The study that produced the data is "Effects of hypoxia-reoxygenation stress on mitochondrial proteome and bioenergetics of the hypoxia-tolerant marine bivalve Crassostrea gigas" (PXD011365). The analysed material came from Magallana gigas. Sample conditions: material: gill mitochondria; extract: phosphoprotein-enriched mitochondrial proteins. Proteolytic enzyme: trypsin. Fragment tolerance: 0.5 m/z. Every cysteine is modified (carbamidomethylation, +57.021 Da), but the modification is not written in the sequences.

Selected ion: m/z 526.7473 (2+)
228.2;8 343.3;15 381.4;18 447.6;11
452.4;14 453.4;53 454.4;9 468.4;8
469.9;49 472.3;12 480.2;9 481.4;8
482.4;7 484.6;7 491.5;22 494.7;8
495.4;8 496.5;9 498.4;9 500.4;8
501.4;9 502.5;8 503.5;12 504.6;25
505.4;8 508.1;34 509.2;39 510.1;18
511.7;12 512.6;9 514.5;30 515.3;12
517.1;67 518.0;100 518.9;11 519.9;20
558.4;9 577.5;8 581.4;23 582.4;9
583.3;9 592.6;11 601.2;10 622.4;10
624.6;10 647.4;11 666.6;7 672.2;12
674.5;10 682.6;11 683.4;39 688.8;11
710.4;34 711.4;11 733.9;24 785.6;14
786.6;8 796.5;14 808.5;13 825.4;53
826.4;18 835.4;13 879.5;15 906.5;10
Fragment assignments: 228.2 -> b3, 343.3 -> b4, 381.4 -> y3, 452.4 -> y4, 469.9 -> y8^2+, 472.3 -> b5, 498.4 -> y9^2+, 518.0 -> parent-H2O^2+, 581.4 -> y5, 582.4 -> y5 13C, 710.4 -> y6, 711.4 -> y6 13C, 808.5 -> y7-NH3, 825.4 -> y7, 826.4 -> y7 13C, 835.4 -> b8, 906.5 -> b9
Putative peptide: GGLDEEAYAK 99%
Molecular formula: C45H69N11O18
Calculated mass: 1051.4822 Da
Precursor error: -2.0 ppm
Share of listed intensity explained: 36%
Backbone bonds with an ion: 9 of 9
Measured neutral mass: 1051.480 Da